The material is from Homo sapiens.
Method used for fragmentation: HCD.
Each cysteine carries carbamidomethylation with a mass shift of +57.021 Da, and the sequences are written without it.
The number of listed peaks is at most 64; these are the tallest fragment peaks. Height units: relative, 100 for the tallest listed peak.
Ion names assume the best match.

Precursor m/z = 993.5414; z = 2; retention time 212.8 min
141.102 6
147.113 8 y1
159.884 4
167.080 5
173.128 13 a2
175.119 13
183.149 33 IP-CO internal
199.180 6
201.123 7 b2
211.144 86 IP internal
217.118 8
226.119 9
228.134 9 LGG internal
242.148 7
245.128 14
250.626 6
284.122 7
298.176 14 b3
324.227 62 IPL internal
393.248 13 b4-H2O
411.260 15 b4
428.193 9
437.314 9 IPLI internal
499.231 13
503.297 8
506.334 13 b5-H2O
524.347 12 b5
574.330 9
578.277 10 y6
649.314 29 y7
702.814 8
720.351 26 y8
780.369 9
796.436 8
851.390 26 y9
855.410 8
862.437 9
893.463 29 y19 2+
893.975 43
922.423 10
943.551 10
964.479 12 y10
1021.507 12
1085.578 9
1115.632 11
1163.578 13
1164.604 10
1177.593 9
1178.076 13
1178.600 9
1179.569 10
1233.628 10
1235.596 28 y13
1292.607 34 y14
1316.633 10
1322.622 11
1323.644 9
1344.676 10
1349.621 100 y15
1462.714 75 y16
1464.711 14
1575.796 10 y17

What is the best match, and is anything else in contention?
SIPLILGGGDVLMAAETGSGK
Confidence in the match: 90%

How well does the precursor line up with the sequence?
Theory gives m/z 993.5324; the error is then +9.0 ppm.

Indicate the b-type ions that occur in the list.
b2, b3, b4 and b5.

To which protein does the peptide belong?
ATP-dependent RNA helicase DDX1 (DDX1, Q92499), residues 32 to 52.